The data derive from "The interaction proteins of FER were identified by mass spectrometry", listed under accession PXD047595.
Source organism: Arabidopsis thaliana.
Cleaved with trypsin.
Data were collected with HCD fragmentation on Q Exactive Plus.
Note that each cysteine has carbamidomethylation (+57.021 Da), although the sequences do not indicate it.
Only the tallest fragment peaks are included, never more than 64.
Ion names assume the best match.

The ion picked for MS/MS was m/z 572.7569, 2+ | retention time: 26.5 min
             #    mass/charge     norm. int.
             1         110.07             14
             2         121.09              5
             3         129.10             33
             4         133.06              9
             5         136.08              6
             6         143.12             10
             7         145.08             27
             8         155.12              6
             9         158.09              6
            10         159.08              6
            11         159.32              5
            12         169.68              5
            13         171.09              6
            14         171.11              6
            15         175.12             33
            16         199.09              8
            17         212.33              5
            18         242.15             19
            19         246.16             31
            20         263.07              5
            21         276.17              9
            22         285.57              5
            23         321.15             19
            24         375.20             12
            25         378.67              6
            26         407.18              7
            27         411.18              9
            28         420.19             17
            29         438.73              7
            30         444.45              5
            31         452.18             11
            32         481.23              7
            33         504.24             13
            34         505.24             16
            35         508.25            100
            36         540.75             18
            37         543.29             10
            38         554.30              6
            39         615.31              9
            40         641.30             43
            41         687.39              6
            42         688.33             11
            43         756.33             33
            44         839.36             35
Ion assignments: 175.12 (y1 +R); 246.16 (y2 +A); 375.20 (y3 +E); 504.24 (y4 +E); 641.30 (y5 +H); 321.15 (y5^2); 756.33 (y6 +D); 378.67 (y6^2); 452.18 (y7^2 +M[Oxidation]); 242.15 (b3 +AGI); 158.09 (y1-NH3); 839.36 (y7-CH4SO); 420.19 (y7-CH4SO^2); 540.75 (precursor-CH4SO^2); 110.07 (imm. H)
What it could be: {"AGIM[Oxidation]DHEEAR": 0.99}
Modifications: oxidation on M4; Chemical formula: C45H73N15O18S; Theoretical neutral mass: 1143.4979 Da; Precursor error: +1.2 ppm; Backbone bonds with an ion: 7 of 9; Specificity: one end was not made by the enzyme